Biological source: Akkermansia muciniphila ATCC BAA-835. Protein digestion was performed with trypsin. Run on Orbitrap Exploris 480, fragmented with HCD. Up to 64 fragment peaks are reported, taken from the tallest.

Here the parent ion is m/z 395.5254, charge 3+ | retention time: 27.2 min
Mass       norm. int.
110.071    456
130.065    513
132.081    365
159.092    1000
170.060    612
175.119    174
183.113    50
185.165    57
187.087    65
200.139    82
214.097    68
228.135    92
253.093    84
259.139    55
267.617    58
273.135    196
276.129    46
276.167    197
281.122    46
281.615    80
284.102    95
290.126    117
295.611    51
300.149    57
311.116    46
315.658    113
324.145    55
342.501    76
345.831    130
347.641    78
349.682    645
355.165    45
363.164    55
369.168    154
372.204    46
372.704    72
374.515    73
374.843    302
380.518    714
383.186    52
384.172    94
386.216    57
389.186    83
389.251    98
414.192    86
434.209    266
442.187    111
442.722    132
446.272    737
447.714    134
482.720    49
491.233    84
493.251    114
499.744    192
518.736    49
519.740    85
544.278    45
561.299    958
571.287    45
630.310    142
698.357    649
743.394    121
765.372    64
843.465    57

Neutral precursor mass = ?
Neutral mass = 3 × (m/z − 1.00728) = 1183.554 Da.

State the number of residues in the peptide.
Number of residues: 9.

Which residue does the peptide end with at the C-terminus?
Arginine, R.

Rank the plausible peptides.
WNWHDGLTR, probability 99%

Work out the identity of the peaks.
175.119 → y1
276.167 → y2
389.251 → y3
446.272 → y4
561.299 → y5
698.357 → y6
349.682 → y6^2
442.722 → y7^2
499.744 → y8^2
259.139 → y2-NH3
544.278 → y5-NH3
434.209 → y7-NH3^2
491.233 → y8-NH3^2
284.102 → b2-NH3
273.135 → a2
253.093 → internal HD
324.145 → internal WH
110.071 → imm(H)
159.092 → imm(W)